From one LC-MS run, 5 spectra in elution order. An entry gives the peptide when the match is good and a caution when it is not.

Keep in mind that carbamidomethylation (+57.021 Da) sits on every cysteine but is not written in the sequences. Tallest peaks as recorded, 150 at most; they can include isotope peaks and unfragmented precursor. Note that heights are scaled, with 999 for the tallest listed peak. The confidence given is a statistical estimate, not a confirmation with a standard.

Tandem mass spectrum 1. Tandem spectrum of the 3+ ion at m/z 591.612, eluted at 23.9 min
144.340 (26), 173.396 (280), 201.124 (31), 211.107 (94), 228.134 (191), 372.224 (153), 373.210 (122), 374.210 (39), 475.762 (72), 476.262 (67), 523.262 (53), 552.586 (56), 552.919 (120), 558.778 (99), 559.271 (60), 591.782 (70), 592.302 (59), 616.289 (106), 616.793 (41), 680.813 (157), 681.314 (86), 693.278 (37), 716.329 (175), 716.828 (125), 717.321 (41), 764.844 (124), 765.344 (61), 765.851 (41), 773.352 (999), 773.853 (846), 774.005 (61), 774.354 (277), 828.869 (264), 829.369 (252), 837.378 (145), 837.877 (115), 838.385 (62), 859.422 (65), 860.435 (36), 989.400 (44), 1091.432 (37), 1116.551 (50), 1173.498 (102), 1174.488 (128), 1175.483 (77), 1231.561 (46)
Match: VQNAEDAWNTRDPQ[Deamidated]K
Confidence in the match: 0.60
Competing matches: VQNAEDAWN[Deamidated]TRDPQK 0.35
Same sequence; the site is what is uncertain.
Interpreted peaks (top candidate): 773.35 y13(2+) | 773.85 y13(2+) iso1 | 774.35 y13(2+) iso2 | 828.87 y14-NH3(2+) | 829.37 y14-NH3(2+) iso1 | 228.13 b2 | 716.33 y12(2+) | 680.81 y11(2+) | 837.38 y14(2+) | 716.83 y12(2+) iso1 | 764.84 y13-NH3(2+) | 373.21 y3 | 837.88 y14(2+) iso1 | 616.29 y10(2+) | 558.78 y9(2+) | 211.11 b2-NH3 | 681.31 y11(2+) iso1 | 859.42 y7 | 838.39 y14(2+) iso2 | 765.34 y13-NH3(2+) iso1 | 523.26 y8(2+) | 1116.55 y9 | 1231.56 y10 | 616.79 y10(2+) iso1 | 765.85 y13-NH3(2+) iso2 | 374.21 y3 iso1

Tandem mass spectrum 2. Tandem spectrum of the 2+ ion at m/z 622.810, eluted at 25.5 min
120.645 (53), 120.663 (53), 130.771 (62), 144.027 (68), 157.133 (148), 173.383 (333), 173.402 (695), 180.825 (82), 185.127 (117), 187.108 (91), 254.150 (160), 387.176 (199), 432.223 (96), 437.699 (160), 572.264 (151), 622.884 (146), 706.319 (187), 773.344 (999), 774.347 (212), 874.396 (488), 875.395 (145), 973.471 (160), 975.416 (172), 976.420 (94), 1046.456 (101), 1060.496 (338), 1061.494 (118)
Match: ALSVTPEDAEGR
Confidence in the match: 0.90
Competing matches: none
Interpreted peaks: 773.34 y7 | 874.40 y8 | 1060.50 y10 | 774.35 y7 iso1 | 387.18 y7(2+) | 973.47 y9 | 254.15 b3-H2O | 437.70 y8(2+) | 157.13 a2 | 875.40 y8 iso1 | 1061.49 y10 iso1 | 185.13 b2 | 432.22 y4 | 187.11 int. SV

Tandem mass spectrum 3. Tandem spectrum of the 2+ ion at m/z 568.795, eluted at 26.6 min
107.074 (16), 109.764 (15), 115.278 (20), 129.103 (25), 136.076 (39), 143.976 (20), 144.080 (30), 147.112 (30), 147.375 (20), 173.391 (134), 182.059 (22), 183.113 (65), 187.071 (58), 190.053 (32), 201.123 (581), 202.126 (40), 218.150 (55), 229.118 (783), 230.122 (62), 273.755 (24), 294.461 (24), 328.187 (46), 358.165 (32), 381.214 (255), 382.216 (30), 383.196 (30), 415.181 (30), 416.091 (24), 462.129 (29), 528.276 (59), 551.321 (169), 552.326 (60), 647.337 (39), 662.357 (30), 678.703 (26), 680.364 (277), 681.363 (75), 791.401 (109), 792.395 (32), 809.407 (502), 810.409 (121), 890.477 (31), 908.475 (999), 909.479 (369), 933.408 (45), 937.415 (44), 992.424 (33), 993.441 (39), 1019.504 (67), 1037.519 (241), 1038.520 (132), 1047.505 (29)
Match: VEVEEGIYAK
Confidence in the match: 0.99
Competing matches: none
Interpreted peaks: 908.48 y8 | 229.12 b2 | 201.12 a2 | 809.41 y7 | 909.48 y8 iso1 | 680.36 y6 | 381.21 y3 | 1037.52 y9 | 551.32 y5 | 1038.52 y9 iso1 | 810.41 y7 iso1 | 791.40 y7-H2O | 681.36 y6 iso1 | 1019.50 y9-H2O | 230.12 b2 iso1 | 552.33 y5 iso1 | 187.07 int. EG | 218.15 y2 | 328.19 b3 | 202.13 a2 iso1 | 136.08 Imm-Y | 662.36 y6-H2O | 415.18 int. VEEG | 147.11 y1 | 382.22 y3 iso1 | 129.10 y1-H2O

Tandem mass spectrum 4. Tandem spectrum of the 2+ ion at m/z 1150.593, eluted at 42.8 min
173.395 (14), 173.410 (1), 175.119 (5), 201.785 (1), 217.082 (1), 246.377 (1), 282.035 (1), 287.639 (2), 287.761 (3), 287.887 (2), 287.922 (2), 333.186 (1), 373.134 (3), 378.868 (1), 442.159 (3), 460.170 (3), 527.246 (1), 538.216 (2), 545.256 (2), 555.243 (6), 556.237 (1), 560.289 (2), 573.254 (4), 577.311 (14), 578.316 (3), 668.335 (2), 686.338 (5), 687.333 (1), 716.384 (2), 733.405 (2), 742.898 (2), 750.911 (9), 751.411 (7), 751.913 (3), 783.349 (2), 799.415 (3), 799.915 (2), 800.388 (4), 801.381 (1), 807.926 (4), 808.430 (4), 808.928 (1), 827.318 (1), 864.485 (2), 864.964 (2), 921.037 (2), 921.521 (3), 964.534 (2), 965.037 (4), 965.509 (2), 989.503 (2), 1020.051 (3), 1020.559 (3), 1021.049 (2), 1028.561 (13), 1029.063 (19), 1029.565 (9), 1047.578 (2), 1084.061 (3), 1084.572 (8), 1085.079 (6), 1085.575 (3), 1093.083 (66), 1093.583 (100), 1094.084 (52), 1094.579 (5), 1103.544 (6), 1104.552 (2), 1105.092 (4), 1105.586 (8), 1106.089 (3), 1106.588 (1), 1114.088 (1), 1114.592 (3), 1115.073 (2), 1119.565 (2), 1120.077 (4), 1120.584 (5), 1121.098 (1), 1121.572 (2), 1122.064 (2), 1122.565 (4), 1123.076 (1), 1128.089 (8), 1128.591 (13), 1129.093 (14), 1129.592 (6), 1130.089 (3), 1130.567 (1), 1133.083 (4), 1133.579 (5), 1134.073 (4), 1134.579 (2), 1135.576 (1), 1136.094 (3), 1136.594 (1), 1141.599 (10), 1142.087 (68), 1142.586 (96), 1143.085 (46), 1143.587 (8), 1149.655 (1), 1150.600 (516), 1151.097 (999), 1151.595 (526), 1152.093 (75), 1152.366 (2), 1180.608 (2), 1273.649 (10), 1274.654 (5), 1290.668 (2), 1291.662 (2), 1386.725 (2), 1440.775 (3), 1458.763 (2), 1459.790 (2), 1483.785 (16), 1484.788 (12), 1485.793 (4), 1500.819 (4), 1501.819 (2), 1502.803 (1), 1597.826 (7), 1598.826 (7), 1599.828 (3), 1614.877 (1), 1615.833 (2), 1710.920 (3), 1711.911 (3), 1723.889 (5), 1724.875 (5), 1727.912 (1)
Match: N[Deamidated]EQSLLNPIGINCIRPFGTR
Confidence in the match: 0.95
Competing matches: none
Interpreted peaks: 1151.10 p(2+) iso1 | 1151.60 p(2+) iso2 | 1150.60 p(2+) | 1093.58 y19(2+) iso1 | 1142.59 p-NH3(2+) iso1 | 1152.09 p(2+) iso3 | 1142.09 p-NH3(2+) | 1093.08 y19(2+) | 1094.08 y19(2+) iso2 | 1143.09 p-NH3(2+) iso2 | 1029.06 y18(2+) iso1 | 1483.79 y13-NH3 | 577.31 y5 | 1028.56 y18(2+) | 1484.79 y13-NH3 iso1 | 1273.65 y11-NH3 | 1141.60 p-H2O(2+) | 1029.57 y18(2+) iso2 | 750.91 y13(2+) | 1084.57 y19-NH3(2+) | 1143.59 p-NH3(2+) iso3 | 751.41 y13(2+) iso1 | 1598.83 y14-NH3 iso1 | 1597.83 y14-NH3 | 555.24 b5-H2O | 1103.54 y9-NH3 | 1085.08 y19-NH3(2+) iso1 | 1723.89 b15 | 175.12 y1 | 1274.65 y11-NH3 iso1 | 686.34 b6 | 1094.58 y19(2+) iso3 | 1485.79 y13-NH3 iso2 | 800.39 b7 | 965.04 y17(2+) iso1 | 808.43 y14(2+) iso1 | 1500.82 y13 | 807.93 y14(2+) | 573.25 b5 | 799.42 y14-NH3(2+) | 1711.91 y15-NH3 iso1 | 1085.58 y19-NH3(2+) iso2 | 578.32 y5 iso1 | 460.17 b4 | 1599.83 y14-NH3 iso2 | 1710.92 y15-NH3 | 1020.05 y18-NH3(2+) | 373.13 b3 | 1020.56 y18-NH3(2+) iso1 | 751.91 y13(2+) iso2 | 1084.06 y19-H2O(2+) | 442.16 b4-H2O | 1104.55 y9-NH3 iso1 | 1501.82 y13 iso1 | 864.49 y15(2+) | 1290.67 y11 | 799.92 y14-NH3(2+) iso1 | 1386.73 y12-NH3 | 668.34 b6-H2O | 716.38 y6-NH3 | 1291.66 y11 iso1 | 545.26 a5 | 989.50 y8-NH3 | 1180.61 b11 | 964.53 y17(2+) | 783.35 b7-NH3 | 560.29 y5-NH3 | 733.41 y6 | 1614.88 y14 | 556.24 b5-NH3 | 808.93 y14(2+) iso2 | 217.08 a2 | 333.19 y3

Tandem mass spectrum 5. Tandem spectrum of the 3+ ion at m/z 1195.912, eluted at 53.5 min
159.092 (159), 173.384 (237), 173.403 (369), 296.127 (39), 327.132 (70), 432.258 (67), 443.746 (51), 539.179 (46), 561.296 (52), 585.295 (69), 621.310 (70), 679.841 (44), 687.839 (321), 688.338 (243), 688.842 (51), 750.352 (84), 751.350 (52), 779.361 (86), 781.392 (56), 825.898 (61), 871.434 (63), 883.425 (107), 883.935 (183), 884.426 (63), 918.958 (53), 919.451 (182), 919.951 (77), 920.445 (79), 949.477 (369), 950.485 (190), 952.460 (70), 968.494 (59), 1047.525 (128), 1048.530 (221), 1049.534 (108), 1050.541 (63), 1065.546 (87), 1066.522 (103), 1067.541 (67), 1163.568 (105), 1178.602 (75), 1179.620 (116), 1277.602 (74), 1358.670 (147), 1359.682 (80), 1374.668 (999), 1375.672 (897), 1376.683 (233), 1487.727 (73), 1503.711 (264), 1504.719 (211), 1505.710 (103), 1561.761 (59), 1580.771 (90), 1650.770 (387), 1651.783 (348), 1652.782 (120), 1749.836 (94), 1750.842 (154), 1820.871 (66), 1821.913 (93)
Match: LFNM[Oxidation]VETTILDGTQWAVFEPNDVGLW[Dioxidation]EGVTR
Confidence in the match: 0.90
Competing matches: none
Interpreted peaks: 1374.67 y12 | 1375.67 y12 iso1 | 1650.77 y14 | 949.48 y8 | 1651.78 y14 iso1 | 687.84 y12(2+) | 1503.71 y13 | 688.34 y12(2+) iso1 | 1376.68 y12 iso2 | 1048.53 y9 | 1504.72 y13 iso1 | 950.49 y8 iso1 | 159.09 Imm-W | 1750.84 y15 iso1 | 1047.53 b9-H2O | 1652.78 y14 iso2 | 1049.53 y9 iso1 | 1163.57 y10 | 1505.71 y13 iso2 | 1749.84 y15 | 1065.55 b9 | 779.36 y6 | 750.35 b6 | 1178.60 b10 | 1277.60 y11 | 621.31 b5 | 952.46 b8 | 327.13 int. PND | 432.26 y4 | 1820.87 y16 | 1050.54 y9 iso2 | 825.90 y14(2+) | 1561.76 b14-H2O | 751.35 b6 iso1 | 561.30 y5 | 688.84 y12(2+) iso2

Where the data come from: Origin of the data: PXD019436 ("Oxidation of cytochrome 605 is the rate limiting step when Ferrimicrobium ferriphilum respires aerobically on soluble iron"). The sample is from Ferrimicrobium acidiphilum DSM 19497. Conditions of this sample: run type: fraction series; strain: DSM 19497; material: cells; fraction: basic reverse phase fraction 03. Digest: trypsin. How were the spectra acquired? On Orbitrap Fusion, using HCD.